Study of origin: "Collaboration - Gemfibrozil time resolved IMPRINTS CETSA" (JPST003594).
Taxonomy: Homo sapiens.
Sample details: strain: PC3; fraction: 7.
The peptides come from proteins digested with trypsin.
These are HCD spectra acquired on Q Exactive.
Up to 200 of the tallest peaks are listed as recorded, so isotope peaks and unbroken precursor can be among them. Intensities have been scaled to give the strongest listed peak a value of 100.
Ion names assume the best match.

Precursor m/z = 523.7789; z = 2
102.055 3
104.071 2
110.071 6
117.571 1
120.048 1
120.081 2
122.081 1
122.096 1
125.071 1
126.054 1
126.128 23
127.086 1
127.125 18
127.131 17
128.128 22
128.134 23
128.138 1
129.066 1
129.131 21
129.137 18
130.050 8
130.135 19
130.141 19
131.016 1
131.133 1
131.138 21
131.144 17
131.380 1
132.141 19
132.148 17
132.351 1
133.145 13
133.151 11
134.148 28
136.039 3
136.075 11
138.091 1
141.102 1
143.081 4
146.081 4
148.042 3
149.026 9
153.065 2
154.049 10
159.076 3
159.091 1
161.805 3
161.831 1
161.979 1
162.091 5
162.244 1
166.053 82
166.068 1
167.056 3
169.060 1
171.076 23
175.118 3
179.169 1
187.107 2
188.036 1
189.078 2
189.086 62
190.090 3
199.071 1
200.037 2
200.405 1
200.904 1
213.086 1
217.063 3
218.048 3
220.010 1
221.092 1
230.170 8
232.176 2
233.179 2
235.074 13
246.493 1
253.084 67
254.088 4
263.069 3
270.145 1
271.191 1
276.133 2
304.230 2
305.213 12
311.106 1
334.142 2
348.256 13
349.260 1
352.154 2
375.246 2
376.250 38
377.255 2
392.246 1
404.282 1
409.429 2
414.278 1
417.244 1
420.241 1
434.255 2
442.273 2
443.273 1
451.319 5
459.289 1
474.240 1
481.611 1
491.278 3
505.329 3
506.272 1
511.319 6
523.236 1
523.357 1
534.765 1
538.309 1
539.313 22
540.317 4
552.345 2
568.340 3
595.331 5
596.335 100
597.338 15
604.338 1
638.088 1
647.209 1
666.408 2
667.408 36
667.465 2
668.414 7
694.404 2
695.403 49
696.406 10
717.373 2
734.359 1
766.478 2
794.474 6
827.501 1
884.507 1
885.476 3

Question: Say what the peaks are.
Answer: 596.335 is b3, 166.053 is y1, 253.084 is y2, 189.086 is y2-CH4SO, 695.403 is b4, 376.250 is b1, 667.408 is a4, 134.148 is reporter ion, 126.128 is reporter ion, 128.134 is reporter ion, 128.128 is reporter ion, 539.313 is b2, 131.138 is reporter ion, 129.131 is reporter ion, 130.141 is reporter ion, 132.141 is reporter ion, 130.135 is reporter ion, 129.137 is reporter ion, 127.125 is reporter ion, 132.148 is reporter ion, 131.144 is reporter ion, 127.131 is reporter ion, 597.338 is b3 iso1, 348.256 is a1, 133.145 is reporter ion, 235.074 is y2-H2O, 305.213 is tag ion, 136.075 is imm(Y), 133.151 is reporter ion, 696.406 is b4 iso1, 668.414 is a4 iso1, 511.319 is a2, 794.474 is b5, 254.088 is y2 iso1, 540.317 is b2 iso1, 190.090 is y2-CH4SO iso1, 568.340 is a3, 102.055 is y1-CH4SO, 167.056 is y1 iso1, 148.042 is y1-H2O, 766.478 is a5, 352.154 is y3, 377.255 is b1 iso1, 334.142 is y3-H2O, 187.107 is internal-VS, 221.092 is internal-YG, 349.260 is a1 iso1, 131.133 is reporter ion, 128.138 is reporter ion

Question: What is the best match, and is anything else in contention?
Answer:
1. [+304.2071]-AYGVVSM[+15.9949] | 99%

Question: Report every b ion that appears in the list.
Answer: b1, b2, b3, b4 and b5.

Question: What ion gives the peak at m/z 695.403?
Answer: m/z 695.403 is assigned as b4, that is, the first 4 residues (AYGV), charge 1+.